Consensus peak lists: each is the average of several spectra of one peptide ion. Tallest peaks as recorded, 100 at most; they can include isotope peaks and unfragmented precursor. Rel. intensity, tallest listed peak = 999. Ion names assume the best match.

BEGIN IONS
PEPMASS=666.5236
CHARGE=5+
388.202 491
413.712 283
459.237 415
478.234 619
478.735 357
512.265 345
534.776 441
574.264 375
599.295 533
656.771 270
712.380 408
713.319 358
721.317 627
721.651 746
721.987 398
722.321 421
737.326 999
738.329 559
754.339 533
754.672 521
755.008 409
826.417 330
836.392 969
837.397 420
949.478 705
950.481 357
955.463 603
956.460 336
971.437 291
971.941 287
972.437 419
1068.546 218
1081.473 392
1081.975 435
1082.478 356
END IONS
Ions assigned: 388.202 b3, 413.712 b7++, 459.237 y3, 478.234 b8++, 478.735 b8++ iso1, 534.776 b9++, 574.264 y4, 599.295 b5, 712.380 b6, 721.317 y17+++, 721.651 y17+++ iso1, 721.987 y17+++ iso2, 722.321 y17+++ iso3, 737.326 y5, 738.329 y5 iso1, 754.339 y18+++, 754.672 y18+++ iso1, 755.008 y18+++ iso2, 826.417 b7, 836.392 y6, 837.397 y6 iso1, 949.478 y7, 950.481 y7 iso1, 955.463 b8, 956.460 b8 iso1, 971.437 y15++, 971.941 y15++ iso1, 972.437 y15++ iso2, 1068.546 b9, 1081.473 y17++, 1081.975 y17++ iso1, 1082.478 y17++ iso2
Proposed peptide: LHHPNLNELVGYC(cam)MEHGQHLLVYDFHR
Est. probability: 0.99
Mods: carbamidomethylation on C13
Monoisotopic mass: 3327.5818 Da
Bonds covered: 13 of 26
Residues whose order the peaks leave open: L1-H3, P4-N5, G11-Y12, C13-L20, F25-R27

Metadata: The sample originates from Zea mays. Fragment ions were generated by CID.